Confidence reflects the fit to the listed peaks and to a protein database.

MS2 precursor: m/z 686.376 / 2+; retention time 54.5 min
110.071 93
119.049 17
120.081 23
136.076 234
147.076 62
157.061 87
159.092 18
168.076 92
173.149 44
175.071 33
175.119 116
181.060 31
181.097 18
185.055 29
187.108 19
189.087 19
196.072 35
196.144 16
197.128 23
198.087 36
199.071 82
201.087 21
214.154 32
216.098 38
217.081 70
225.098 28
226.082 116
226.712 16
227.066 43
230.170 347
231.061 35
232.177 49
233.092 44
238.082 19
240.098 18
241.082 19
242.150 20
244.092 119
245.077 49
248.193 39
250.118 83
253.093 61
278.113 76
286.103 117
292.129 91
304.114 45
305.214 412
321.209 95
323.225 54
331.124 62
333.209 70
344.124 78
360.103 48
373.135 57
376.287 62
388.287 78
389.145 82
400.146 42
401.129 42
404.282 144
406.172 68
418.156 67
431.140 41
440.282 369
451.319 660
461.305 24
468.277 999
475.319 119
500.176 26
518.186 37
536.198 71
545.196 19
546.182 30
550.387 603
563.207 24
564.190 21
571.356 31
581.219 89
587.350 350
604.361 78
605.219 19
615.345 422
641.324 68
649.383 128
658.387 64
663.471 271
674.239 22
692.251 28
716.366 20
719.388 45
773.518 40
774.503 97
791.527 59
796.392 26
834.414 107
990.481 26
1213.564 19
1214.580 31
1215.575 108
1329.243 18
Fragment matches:
mz,ion
136.076,Imm-Y
147.076,a2
157.061,b2-H2O
175.071,b2
286.103,b3-H2O
304.114,b3
305.214,intact tag
331.124,internal SEN
400.146,b4-H2O
401.129,b4-NH3
406.172,internal NYQ
418.156,b4
451.319,y1
550.387,y2
563.207,b5-H2O
564.190,b5-NH3
581.219,b5
663.471,y3
692.251,b6-NH3
773.518,y4-H2O
774.503,y4-NH3
791.527,y4
Likeliest peptide: SSENYQIVK[TMTpro]
ID confidence: 0.99
PTMs: a TMTpro tag on K9
Formula: C54[13C]7H99N13[15N]2O20
Calculated mass: 1370.7366 Da
Cleavages seen: 7 of 8
Organism: Mus musculus
Residues the ladder does not order: none

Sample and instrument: The sample derives from Mus musculus. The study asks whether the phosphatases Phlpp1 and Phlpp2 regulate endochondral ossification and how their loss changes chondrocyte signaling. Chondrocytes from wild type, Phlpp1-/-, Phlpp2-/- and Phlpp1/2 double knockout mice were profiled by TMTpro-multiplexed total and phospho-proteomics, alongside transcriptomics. For digestion, trypsin was used. Instrument of acquisition: Orbitrap Fusion Lumos.